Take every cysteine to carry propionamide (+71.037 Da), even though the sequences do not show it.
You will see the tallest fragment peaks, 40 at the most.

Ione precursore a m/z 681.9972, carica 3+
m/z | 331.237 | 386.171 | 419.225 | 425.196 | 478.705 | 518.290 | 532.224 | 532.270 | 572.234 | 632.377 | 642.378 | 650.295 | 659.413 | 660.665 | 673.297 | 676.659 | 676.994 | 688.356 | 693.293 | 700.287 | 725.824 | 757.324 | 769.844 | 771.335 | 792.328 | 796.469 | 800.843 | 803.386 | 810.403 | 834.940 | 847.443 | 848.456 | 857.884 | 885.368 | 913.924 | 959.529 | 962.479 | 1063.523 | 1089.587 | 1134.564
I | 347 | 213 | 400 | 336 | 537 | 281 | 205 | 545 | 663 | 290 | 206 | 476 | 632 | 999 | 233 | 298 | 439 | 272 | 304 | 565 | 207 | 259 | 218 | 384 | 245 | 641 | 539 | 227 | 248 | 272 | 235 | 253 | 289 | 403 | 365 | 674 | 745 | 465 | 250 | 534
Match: HCIM(+15.99)QANAEYHQSILAK, 99%
Modifications: oxidation on M4
Elemental formula: C87H138N26O27S2
Mass error: +1.5 ppm
Share of listed intensity explained: 55%
Bond coverage: 13 of 16
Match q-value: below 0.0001
Protein: Programmed cell death 6-interacting protein (PDCD6IP, Q8WUM4)
Organism: Homo sapiens
Neutral mass: 2042.970 Da
Assigned peaks: 331.237 y3 | 386.171 b6²⁺ | 425.196 b3 | 478.705 b8²⁺ | 572.234 b4 | 642.378 y6-NH3 | 659.413 y6 | 660.665 parent-CH4SO³⁺ | 693.293 b11²⁺ | 700.287 b5 | 757.324 b12²⁺ | 771.335 b6 | 792.328 b13-NH3²⁺ | 796.469 y7 | 800.843 b13²⁺ | 810.403 y14²⁺ | 885.368 b7 | 913.924 b15²⁺ | 959.529 y8

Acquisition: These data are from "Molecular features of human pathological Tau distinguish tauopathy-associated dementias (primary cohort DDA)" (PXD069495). Material from Homo sapiens was analysed. Experimental condition: material: cerebral cortex; clinical group: chronic traumatic encephalopathy; extract: sarkosyl-insoluble fraction. Protease for the digest: trypsin. The instrument in this experiment was timsTOF Pro.